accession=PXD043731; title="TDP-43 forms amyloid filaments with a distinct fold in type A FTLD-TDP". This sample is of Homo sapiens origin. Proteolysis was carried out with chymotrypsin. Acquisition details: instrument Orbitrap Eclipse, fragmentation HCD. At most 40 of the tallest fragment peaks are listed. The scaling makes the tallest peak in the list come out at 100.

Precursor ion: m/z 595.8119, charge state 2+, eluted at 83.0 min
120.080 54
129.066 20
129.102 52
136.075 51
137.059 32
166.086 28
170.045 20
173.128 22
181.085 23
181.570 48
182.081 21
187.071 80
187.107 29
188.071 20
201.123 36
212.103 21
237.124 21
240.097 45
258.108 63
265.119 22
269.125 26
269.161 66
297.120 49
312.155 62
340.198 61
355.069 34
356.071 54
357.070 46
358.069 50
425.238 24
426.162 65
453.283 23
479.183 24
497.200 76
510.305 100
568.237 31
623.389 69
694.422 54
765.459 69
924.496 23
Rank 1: [Gln->pyro-Glu]-QGAGEAALGIAHL
Match probability: 0.99
Precursor mass error: +0.1 ppm; Explained intensity: 54%; Bond coverage: 9 of 12; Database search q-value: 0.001; From protein: NADP-dependent malic enzyme (ME1, P48163); Precursor neutral mass: 1189.609 Da; Order not shown by the fragments: Q1-A3, H12-L13
Annotation:
129.066 → internal GA
187.071 → internal GE
212.103 → a3
240.097 → b3
258.108 → internal AGE
269.125 → a4
269.161 → y2
297.120 → b4
340.198 → y3
426.162 → b5
453.283 → y4
497.200 → b6
510.305 → y5
568.237 → b7
623.389 → y6
694.422 → y7
765.459 → y8